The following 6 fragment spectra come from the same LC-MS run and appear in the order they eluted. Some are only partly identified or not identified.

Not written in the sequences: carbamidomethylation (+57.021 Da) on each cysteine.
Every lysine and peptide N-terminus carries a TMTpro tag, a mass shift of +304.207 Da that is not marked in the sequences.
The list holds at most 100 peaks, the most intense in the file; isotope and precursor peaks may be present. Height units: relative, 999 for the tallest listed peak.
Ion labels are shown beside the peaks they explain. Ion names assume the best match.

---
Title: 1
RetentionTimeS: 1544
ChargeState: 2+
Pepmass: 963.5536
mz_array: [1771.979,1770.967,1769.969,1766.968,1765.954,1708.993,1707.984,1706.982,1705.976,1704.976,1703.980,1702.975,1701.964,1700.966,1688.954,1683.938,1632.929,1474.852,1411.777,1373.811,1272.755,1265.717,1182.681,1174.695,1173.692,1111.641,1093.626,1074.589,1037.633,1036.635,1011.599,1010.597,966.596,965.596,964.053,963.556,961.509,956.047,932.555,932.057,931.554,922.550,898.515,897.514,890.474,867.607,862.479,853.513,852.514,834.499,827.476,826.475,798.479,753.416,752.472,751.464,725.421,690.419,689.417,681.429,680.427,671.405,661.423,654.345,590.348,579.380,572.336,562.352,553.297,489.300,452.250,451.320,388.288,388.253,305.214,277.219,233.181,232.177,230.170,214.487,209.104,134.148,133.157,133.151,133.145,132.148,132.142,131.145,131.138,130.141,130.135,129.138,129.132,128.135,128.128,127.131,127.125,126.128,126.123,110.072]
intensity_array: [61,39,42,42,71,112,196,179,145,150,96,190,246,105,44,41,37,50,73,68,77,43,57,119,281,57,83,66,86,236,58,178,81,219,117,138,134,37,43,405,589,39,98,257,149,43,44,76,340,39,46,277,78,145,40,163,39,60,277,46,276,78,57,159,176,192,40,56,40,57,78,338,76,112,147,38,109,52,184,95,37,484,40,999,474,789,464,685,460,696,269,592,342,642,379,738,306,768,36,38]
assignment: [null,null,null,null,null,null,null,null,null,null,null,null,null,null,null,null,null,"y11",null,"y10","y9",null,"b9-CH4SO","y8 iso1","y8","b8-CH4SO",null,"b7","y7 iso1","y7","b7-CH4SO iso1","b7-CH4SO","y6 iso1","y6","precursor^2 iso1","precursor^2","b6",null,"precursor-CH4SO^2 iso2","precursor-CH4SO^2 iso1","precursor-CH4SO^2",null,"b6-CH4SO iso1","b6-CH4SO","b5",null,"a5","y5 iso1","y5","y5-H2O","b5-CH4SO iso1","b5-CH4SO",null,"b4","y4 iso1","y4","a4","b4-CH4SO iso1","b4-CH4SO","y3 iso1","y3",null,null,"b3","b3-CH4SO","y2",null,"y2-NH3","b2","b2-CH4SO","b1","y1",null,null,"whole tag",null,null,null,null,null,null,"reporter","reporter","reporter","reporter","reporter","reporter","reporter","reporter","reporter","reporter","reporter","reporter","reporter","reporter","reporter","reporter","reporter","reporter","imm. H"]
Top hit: M[Oxidation]TTVHAITATQK
Match probability: 99%
Other possibilities: none

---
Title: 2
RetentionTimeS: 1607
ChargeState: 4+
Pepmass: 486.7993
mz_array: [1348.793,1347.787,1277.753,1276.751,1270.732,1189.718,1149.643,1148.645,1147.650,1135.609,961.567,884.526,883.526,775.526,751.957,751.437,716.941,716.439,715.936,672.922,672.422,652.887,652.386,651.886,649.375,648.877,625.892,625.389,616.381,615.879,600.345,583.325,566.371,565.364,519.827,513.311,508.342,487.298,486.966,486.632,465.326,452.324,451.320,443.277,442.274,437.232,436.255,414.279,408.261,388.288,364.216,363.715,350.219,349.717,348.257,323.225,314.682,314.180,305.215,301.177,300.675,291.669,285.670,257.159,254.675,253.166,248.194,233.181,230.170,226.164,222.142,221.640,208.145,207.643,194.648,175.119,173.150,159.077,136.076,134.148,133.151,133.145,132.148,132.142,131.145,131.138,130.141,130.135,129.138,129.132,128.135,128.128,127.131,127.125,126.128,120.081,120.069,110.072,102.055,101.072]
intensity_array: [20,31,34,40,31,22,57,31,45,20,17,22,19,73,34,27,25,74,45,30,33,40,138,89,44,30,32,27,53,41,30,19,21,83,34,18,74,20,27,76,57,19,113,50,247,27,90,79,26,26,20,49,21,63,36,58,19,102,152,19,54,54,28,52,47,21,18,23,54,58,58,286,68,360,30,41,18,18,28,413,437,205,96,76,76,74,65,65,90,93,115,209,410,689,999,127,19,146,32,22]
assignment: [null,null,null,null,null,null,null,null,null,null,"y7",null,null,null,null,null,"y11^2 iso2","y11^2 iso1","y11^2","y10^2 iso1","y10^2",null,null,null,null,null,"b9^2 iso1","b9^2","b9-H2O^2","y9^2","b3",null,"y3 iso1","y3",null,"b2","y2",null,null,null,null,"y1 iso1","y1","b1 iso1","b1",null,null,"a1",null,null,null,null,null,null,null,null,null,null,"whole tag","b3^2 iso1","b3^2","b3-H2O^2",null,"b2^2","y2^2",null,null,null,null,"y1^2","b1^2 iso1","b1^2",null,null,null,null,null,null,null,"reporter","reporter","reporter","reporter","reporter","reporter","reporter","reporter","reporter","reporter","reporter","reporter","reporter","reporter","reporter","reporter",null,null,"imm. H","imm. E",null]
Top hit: HASLIRPLGEGGK at M+1
Match probability: 99%
Other possibilities: none

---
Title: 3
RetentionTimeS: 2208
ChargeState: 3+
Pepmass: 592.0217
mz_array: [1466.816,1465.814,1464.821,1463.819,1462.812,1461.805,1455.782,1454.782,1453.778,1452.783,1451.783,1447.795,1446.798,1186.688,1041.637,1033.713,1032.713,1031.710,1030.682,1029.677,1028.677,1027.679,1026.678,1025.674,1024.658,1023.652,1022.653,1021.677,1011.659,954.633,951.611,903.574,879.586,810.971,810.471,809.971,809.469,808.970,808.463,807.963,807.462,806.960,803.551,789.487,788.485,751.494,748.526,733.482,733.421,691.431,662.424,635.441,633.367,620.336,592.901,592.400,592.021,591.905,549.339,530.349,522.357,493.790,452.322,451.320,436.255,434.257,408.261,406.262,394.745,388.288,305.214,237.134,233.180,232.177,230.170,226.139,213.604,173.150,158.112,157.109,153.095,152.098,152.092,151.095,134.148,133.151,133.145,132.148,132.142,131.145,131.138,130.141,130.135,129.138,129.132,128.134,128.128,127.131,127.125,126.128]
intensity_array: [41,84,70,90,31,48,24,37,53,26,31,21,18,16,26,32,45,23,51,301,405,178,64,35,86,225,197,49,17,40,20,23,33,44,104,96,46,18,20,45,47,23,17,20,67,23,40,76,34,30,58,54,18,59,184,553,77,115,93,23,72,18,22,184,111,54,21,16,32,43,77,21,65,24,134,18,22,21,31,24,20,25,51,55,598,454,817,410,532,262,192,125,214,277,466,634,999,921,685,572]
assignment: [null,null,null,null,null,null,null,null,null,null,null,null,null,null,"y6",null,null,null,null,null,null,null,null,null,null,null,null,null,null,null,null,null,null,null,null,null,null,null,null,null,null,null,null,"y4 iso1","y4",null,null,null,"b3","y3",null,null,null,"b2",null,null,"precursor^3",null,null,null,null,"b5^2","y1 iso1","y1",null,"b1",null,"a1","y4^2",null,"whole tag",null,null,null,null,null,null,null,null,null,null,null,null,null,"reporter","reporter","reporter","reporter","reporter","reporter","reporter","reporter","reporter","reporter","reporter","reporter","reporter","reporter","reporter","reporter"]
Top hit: EWIPRPPE[Methyl]K
Match probability: 40%
Other possibilities: none

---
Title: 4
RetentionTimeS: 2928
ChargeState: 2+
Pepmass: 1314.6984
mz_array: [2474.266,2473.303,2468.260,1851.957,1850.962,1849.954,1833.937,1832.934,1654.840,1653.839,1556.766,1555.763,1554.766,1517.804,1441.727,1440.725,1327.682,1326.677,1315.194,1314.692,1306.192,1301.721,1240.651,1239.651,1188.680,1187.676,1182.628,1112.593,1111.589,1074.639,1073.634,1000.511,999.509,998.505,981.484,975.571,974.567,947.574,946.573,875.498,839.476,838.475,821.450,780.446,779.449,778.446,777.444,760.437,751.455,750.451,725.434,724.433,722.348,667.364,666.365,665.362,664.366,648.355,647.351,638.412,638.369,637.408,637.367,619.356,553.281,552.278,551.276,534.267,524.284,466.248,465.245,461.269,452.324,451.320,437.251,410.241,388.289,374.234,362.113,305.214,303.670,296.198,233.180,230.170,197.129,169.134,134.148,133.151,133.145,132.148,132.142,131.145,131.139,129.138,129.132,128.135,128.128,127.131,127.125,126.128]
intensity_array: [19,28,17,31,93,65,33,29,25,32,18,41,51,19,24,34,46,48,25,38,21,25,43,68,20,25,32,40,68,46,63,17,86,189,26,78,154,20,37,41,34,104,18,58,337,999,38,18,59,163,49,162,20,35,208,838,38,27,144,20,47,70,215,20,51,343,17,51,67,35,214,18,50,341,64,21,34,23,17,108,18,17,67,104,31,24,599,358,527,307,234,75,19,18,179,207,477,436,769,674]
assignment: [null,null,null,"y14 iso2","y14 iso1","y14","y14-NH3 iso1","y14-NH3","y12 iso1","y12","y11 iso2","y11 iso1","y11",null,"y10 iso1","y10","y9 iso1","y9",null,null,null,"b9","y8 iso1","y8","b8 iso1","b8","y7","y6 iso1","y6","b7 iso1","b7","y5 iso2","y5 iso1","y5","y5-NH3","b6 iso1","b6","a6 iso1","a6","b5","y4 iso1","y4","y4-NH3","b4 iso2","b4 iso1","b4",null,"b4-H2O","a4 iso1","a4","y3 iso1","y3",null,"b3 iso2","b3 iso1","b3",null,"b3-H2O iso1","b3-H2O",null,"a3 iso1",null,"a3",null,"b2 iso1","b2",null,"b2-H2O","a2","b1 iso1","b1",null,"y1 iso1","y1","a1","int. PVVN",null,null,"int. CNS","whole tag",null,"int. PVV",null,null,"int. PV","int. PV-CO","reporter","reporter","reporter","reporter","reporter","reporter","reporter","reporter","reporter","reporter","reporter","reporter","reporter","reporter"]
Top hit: CSLLPVVNNSGAICNSWK at M+1
Match probability: 99%
Other possibilities: none

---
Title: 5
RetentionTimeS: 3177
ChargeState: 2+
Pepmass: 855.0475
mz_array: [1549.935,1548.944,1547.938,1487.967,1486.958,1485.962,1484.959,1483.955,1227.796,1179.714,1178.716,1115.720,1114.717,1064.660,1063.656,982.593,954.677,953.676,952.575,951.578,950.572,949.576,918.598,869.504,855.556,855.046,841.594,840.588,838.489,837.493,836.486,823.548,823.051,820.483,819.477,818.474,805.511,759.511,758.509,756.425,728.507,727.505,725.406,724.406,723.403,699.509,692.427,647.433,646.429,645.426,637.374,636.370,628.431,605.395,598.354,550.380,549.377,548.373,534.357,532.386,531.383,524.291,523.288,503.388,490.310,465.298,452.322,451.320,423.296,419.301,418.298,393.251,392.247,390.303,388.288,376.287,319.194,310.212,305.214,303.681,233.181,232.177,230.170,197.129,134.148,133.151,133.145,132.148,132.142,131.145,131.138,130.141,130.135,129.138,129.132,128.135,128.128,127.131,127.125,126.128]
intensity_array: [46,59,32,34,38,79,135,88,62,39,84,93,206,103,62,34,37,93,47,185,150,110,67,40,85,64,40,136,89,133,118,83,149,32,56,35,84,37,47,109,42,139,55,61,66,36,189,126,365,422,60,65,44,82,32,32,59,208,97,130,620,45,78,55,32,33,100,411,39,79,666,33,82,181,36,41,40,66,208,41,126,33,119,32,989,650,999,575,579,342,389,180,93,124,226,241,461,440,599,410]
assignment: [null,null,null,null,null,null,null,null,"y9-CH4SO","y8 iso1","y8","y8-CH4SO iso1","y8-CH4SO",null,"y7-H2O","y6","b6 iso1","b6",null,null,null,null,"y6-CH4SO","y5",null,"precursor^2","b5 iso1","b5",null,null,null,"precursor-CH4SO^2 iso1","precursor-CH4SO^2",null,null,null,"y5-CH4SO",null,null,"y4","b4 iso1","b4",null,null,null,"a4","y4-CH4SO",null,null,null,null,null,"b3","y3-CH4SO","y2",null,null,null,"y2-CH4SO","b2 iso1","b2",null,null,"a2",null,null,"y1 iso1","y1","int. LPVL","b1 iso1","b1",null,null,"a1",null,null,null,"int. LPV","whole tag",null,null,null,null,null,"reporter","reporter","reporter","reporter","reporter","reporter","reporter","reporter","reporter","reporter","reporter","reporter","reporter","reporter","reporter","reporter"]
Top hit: LLPVLISAM[Oxidation]K
Match probability: 99%
Other possibilities: none

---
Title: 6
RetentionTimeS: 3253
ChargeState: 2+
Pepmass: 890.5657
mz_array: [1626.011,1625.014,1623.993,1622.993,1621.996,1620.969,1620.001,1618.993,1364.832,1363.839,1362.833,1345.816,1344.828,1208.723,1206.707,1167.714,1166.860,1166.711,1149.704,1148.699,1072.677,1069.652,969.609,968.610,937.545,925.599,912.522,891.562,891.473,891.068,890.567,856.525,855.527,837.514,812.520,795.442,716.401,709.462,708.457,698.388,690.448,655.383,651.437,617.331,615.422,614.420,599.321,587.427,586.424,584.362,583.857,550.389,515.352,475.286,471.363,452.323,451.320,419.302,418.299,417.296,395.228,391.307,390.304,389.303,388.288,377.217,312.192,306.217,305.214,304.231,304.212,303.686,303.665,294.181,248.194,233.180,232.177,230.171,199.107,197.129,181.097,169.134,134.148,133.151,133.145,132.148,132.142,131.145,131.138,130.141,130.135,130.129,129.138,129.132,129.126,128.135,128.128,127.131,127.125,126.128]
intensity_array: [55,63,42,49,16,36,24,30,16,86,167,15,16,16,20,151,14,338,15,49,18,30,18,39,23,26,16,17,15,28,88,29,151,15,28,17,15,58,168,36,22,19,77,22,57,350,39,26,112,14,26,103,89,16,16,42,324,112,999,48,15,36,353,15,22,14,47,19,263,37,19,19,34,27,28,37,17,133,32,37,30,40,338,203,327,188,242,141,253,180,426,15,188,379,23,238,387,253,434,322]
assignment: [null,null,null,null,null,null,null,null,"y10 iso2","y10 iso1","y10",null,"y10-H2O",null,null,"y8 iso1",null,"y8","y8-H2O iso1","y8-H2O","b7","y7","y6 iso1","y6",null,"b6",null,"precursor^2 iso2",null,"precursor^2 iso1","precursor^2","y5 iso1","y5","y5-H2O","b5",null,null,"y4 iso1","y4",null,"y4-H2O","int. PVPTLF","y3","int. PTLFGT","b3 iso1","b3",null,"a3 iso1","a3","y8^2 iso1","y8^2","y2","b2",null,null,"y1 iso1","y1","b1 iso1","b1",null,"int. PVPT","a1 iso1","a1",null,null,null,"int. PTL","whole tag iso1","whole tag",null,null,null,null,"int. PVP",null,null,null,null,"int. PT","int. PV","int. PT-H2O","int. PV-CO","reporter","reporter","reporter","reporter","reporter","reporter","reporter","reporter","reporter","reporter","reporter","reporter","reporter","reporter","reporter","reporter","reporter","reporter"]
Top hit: LPVPTLFGTVK
Match probability: 99%
Other possibilities: none

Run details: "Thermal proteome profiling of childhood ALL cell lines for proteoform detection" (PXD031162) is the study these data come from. This one is from Homo sapiens. Experimental condition: material: cells; health: childhood B cell precursor acute lymphoblastic leukemia; extract: soluble protein after heat treatment; fraction: 56. Cleavage enzyme: trypsin. Mass spectrometer Q Exactive HF, fragmentation HCD.